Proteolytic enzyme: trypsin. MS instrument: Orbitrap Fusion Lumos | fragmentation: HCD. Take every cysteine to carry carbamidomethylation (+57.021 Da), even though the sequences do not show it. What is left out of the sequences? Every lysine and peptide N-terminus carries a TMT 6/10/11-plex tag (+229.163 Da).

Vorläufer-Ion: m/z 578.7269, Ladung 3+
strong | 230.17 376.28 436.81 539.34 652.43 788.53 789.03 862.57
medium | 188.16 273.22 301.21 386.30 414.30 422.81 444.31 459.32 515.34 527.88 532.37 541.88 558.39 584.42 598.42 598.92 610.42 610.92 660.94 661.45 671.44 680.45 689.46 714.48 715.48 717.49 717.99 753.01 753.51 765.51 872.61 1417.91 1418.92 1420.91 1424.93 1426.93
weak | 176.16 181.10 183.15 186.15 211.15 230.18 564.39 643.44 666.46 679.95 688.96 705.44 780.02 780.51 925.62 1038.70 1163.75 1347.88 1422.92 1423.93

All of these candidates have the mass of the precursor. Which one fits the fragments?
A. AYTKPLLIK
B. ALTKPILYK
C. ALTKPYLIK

The answer is B, ALTKPILYK. Matches (b and y ions) = 4 for A, 16 for B and 12 for C.

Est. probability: 99%
Peaks accounted for: 230.17 [tag ion]; 273.22 [a1]; 301.21 [b1]; 376.28 [y1]; 386.30 [a2]; 414.30 [b2]; 436.81 [b4++]; 515.34 [b3]; 539.34 [y2]; 541.88 [b6++]; 598.42 [b7++]; 598.92 [b7++ isotope]; 610.42 [y6++]; 610.92 [y6++ isotope]; 652.43 [y3]; 660.94 [y7++]; 671.44 [b8-NH3++]; 679.95 [b8++]; 680.45 [b8++ isotope]; 717.49 [y8++]; 717.99 [y8++ isotope]; 765.51 [y4]; 862.57 [y5]; 872.61 [b4]